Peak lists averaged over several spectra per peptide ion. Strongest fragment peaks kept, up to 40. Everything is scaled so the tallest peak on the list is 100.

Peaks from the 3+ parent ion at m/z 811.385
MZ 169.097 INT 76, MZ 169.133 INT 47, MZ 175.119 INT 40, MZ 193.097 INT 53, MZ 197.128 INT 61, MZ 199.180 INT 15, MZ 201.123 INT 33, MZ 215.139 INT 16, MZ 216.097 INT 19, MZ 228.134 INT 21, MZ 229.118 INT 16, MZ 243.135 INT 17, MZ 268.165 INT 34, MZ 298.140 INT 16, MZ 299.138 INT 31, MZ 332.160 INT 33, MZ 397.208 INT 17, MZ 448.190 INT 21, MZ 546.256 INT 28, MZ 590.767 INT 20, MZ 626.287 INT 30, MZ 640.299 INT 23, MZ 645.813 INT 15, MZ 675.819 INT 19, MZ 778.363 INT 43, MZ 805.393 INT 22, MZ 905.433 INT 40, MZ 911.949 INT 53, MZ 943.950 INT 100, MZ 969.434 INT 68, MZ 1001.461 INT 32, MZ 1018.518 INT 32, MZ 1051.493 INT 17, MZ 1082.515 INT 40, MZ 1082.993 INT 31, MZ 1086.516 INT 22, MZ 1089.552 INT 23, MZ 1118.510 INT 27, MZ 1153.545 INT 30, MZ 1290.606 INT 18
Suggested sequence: VPAYDPEAVAEHAIGMM[Oxidation]MTLNR
ID confidence: less likely, 35%
Alternatives: VPAYDPEAVAEHAIGMMM[Oxidation]TLNR (less likely, 30%); VPAYDPEAVAEHAIGM[Oxidation]MMTLNR (less likely, 20%)
The doubt is over which residue is modified.
Protein: D-lactate dehydrogenase (ldhA, P52643)
Species: Escherichia coli
Peak annotations for the first candidate:
- y1, 175.119
- y8, 969.434
- y9, 1082.515
- y10, 1153.545
- y11, 1290.606
- y11²⁺, 645.813
- y17²⁺, 943.950
- y18²⁺, 1001.461
- y19²⁺, 1082.993
- y20²⁺, 1118.510
- y21³⁺, 778.363
- b2, 197.128
- b3, 268.165
- b5, 546.256
- b12²⁺, 640.299
- b13²⁺, 675.819
- y7-NH3²⁺, 448.190
- y8-CH4SO, 905.433
- y9-CH4SO, 1018.518
- y10-CH4SO, 1089.552
- y17-CH4SO²⁺, 911.949
- y20-CH4SO²⁺, 1086.516
- a2, 169.133
- int. PA, 169.097
- int. TL, 215.139
- int. LN, 228.134
- int. PEA, 298.140
- int. PAY, 332.160
- int. PEAV, 397.208

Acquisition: Sample organism: Escherichia coli. MS/MS fragmentation: HCD.